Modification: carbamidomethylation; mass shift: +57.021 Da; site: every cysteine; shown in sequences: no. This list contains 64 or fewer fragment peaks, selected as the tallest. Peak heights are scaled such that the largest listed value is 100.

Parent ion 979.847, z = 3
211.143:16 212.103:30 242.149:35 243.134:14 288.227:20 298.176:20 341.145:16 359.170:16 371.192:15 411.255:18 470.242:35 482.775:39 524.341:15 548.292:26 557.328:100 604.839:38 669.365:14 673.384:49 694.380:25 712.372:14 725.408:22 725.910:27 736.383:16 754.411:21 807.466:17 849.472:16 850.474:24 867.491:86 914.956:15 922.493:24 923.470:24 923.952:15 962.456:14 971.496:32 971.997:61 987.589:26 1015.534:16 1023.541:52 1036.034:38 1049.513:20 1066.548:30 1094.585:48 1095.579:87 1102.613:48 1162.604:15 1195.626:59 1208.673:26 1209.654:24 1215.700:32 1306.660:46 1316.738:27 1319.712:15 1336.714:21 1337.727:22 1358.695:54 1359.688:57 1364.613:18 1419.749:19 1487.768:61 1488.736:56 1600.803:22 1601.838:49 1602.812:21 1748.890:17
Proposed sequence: IPSLLNTQPMLQLEYTATDLHPEALK with an M+1 precursor [tentative, 45%]; else IPSLLNTQPMLQ(deam)LEYTATDLHPEALK [doubtful, 35%]; else another sequence or form [doubtful, 20%]
Deamidation and a 13C precursor both add about 1 Da.
Neutral mass: 2936.519 Da (M+1 peak)
Ions assigned, taking the likeliest candidate: y5 557.328, b10 1095.579, b8 867.491, y11 1195.626, y12 isotope 1359.688, y12 1358.695, y9 1023.541, y10 1094.585, internal QPML 470.242, b11 1208.673, y6 694.380, y8 922.493, b8-17 850.474, y14 1600.803, b12 isotope 1337.727, b12 1336.714, b3 298.176, b4 411.255, y7 807.466, b8-18 849.472, b2 211.143, b5 524.341, b12-17 1319.712, internal QLE 371.192

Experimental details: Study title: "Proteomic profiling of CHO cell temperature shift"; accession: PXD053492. Material from Cricetulus griseus was analysed. The sample: strain: CHO-K1 (monoclonal antibody producing); material: cells; medium: SFM-II; treatment: 37 °C (no shift). The protease here was trypsin. Instrument used: Orbitrap Eclipse. Fragmentation used: HCD.